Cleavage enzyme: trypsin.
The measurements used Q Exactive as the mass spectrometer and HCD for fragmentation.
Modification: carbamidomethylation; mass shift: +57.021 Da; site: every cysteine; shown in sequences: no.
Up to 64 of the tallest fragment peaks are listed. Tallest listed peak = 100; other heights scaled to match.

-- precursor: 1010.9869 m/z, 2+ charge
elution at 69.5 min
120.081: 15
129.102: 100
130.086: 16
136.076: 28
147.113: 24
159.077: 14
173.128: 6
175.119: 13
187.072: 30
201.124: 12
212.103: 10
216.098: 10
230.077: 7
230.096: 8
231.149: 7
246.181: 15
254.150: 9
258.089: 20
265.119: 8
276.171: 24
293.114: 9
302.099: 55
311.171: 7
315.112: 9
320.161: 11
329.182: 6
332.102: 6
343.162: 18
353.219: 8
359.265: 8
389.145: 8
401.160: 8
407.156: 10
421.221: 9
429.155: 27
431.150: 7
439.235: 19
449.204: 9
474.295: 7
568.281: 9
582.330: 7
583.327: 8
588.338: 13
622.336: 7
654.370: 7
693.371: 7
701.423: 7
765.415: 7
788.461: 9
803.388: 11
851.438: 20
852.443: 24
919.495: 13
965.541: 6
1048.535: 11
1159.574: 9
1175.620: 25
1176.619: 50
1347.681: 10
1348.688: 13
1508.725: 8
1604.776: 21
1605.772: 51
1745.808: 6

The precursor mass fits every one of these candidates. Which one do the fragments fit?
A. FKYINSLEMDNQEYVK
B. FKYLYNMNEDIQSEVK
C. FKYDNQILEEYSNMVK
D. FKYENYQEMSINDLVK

FKYENYQEMSINDLVK, choice D. Compare the matched b and y ions: 5 for A, 5 for B, 5 for C and 13 for D.

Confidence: 99%
Ions assigned: y1+ 147.113, y2+ 246.181, y3+ 359.265, y4+ 474.295, y5+ 588.338, y6+ 701.423, y7+ 788.461, y8+ 919.495, y9+ 1048.535, y14+ 1745.808, b2+ 276.171, b3+ 439.235, b4+ 568.281, y1-H2O+ 129.102, y1-NH3+ 130.086, y10-NH3+ 1159.574, b3-H2O+ 421.221, internal IND 343.162, internal YEN-H2O 389.145, internal YEN 407.156, imm F 120.081, imm Y 136.076